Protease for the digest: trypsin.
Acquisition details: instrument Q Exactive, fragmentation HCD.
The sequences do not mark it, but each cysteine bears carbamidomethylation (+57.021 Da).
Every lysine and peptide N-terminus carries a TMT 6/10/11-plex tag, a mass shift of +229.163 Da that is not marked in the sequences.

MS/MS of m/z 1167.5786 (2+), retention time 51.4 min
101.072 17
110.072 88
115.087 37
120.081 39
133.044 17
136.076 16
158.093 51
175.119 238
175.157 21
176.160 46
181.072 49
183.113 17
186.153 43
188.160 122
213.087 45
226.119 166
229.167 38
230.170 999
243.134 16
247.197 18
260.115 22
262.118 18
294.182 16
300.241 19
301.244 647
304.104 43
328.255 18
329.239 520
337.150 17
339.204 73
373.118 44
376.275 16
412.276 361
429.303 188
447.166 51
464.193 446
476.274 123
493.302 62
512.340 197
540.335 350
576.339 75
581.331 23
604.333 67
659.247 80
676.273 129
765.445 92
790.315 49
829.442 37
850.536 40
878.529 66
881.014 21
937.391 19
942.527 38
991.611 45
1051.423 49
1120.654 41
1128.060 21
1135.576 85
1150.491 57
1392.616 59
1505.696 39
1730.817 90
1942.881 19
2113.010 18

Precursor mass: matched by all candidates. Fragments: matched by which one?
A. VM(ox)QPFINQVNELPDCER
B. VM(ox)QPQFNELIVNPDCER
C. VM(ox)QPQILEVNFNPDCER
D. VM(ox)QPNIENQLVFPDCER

Option C: VM(ox)QPQILEVNFNPDCER.

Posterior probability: 99%
Fragment assignments: 175.119 y1, 464.193 y3, 676.273 y5, 790.315 y6, 937.391 y7, 1051.423 y8, 1150.491 y9, 1392.616 y11, 1505.696 y12, 1730.817 y14, 329.239 b1, 476.274 b2, 604.333 b3, 829.442 b5, 942.527 b6, 158.093 y1-NH3, 447.166 y3-NH3, 659.247 y5-NH3, 412.276 b2-CH4SO, 540.335 b3-CH4SO, 765.445 b5-CH4SO, 878.529 b6-CH4SO, 991.611 b7-CH4SO, 1120.654 b8-CH4SO, 301.244 a1, 576.339 a3, 1135.576 precursor-CH4SO^2, 213.087 int(PD), 226.119 int(QP), 243.134 int(LE), 262.118 int(NF), 339.204 int(PQI), 373.118 int(PDC), 581.331 int(PQILE), 101.072 imm. Q, 120.081 imm. F, 133.044 imm. C(cam), 230.170 cleaved tag